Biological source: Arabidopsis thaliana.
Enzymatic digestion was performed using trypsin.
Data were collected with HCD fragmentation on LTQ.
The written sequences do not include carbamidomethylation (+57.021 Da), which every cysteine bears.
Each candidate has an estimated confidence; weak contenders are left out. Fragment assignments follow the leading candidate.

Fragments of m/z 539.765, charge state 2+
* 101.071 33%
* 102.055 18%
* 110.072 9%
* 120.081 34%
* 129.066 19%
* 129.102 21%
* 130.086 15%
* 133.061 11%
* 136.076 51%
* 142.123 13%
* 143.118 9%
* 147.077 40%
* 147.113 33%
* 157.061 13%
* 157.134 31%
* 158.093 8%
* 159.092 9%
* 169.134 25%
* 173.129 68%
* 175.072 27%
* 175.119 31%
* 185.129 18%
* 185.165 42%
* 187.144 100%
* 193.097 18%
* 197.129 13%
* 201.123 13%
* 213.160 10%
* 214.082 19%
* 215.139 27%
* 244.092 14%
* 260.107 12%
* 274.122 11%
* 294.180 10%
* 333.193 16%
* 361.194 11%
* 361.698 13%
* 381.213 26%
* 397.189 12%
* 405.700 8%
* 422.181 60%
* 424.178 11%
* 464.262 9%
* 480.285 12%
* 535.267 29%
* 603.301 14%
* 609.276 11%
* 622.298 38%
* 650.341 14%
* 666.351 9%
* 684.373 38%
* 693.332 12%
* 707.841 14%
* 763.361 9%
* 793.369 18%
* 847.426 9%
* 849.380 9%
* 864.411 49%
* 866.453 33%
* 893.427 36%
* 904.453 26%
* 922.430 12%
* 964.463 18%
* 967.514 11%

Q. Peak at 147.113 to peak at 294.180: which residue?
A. gap=147.067; residue=phenylalanine (F); residue mass=147.068

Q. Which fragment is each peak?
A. 120.08 (imm. F); 129.10 (y1-H2O); 130.09 (y1-NH3); 136.08 (imm. Y); 147.08 (a2); 147.11 (y1); 157.06 (b2-H2O); 175.07 (b2); 214.08 (b3-H2O); 294.18 (y2); 381.21 (y3); 480.29 (y4); 666.35 (y6-H2O); 684.37 (y6); 847.43 (y7); 904.45 (y8)

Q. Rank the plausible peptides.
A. SSGYGFVSFK
Probability: 0.99

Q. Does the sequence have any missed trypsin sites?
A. It has none.